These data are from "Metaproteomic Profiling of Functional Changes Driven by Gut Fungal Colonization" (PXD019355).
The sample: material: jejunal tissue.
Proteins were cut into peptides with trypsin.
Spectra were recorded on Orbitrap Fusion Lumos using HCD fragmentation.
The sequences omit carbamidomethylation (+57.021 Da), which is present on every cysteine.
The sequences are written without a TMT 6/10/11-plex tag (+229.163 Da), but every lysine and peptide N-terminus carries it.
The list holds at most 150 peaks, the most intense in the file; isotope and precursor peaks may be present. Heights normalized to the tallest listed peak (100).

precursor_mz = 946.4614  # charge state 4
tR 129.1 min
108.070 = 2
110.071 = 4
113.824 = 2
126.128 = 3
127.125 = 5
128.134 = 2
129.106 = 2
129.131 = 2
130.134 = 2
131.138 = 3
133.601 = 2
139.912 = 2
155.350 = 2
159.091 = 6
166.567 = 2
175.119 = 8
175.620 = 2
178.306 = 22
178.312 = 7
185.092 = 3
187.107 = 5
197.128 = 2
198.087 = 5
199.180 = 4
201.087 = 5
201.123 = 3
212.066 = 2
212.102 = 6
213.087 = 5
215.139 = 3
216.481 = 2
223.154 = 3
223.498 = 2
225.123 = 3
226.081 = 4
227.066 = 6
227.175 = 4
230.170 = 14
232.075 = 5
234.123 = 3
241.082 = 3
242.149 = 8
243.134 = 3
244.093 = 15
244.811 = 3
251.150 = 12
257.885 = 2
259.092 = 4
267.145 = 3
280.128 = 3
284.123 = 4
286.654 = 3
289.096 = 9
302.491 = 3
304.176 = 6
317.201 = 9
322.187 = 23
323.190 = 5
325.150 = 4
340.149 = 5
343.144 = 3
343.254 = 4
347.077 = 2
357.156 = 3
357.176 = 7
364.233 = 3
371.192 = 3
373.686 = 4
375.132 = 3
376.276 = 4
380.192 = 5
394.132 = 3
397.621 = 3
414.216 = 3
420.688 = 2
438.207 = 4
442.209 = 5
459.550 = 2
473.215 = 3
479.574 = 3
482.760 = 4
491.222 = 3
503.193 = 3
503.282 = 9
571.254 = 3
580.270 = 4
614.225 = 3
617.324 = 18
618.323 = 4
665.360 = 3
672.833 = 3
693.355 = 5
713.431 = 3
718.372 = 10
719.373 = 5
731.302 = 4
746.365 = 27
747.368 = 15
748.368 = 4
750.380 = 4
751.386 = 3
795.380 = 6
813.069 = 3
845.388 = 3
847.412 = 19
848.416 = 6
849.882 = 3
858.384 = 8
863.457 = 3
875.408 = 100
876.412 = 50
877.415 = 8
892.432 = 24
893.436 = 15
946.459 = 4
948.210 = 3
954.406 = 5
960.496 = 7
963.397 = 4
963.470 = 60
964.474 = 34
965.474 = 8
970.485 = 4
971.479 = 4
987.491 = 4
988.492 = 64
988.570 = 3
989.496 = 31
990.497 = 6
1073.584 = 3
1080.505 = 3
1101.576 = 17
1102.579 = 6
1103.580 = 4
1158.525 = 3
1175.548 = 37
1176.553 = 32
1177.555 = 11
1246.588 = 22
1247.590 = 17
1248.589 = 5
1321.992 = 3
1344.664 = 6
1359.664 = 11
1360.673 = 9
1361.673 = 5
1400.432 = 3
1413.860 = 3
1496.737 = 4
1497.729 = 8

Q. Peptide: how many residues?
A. 32 residues long.

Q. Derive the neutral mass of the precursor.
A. Result 3781.816 Da; calc: (m/z − 1.00728) × 4.

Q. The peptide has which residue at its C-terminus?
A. Arginine, symbol R.

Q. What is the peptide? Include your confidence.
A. {"SWNEELLQDVCAGLAEELHLAPDAPGGMVEFR": "almost certain, 99%"}

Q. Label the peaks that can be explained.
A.
110.071,imm. H
126.128,reporter
127.125,reporter
128.134,reporter
129.131,reporter
130.134,reporter
131.138,reporter
159.091,imm. W
175.119,y1+
185.092,PD-CO internal
199.180,LL-CO internal
201.087,AE internal
212.102,PGG internal
213.087,PD internal
215.139,EL-CO internal
223.154,LH-CO internal
225.123,EL-H2O internal
226.081,NE-H2O internal
227.175,LL internal
230.170,tag ion
232.075,CA internal
241.082,EE-H2O internal
242.149,LQ internal
243.134,EL internal
244.093,NE internal
251.150,LH internal
259.092,EE internal
284.123,APD internal
289.096,CAG internal
304.176,y2-H2O+
317.201,b1+
322.187,y2+
323.190,y2+ isotope
343.144,PGGM internal
357.176,LQD internal
364.233,LHL internal
371.192,GLAE internal
375.132,DVC internal
380.192,ELH internal
438.207,y8-NH3++
442.209,PGGMV internal
503.193,QDVC internal
503.282,b2+
571.254,PGGMVE internal
617.324,b3+
618.323,b3+ isotope
718.372,a4+
719.373,a4+ isotope
746.365,b4+
747.368,b4+ isotope
748.368,b4+ 2nd isotope
795.380,y7+
847.412,a5+
848.416,a5+ isotope
858.384,b5-NH3+
875.408,b5+
876.412,b5+ isotope
877.415,b5+ 2nd isotope
892.432,y8+
893.436,y8+ isotope
946.459,parent++++
960.496,a6+
963.470,y9+
964.474,y9+ isotope
965.474,y9+ 2nd isotope
970.485,b6-H2O+
988.492,b6+
989.496,b6+ isotope
990.497,b6+ 2nd isotope
1073.584,a7+
1101.576,b7+
1102.579,b7+ isotope
1103.580,b7+ 2nd isotope
1158.525,y11-NH3+
1175.548,y11+
1176.553,y11+ isotope
1177.555,y11+ 2nd isotope
1246.588,y12+
1247.590,y12+ isotope
1248.589,y12+ 2nd isotope
1344.664,b9+
1359.664,y13+
1360.673,y13+ isotope
1361.673,y13+ 2nd isotope
1496.737,y14+

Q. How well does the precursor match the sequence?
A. Error in ppm: -3.1 (calculated m/z 946.4643).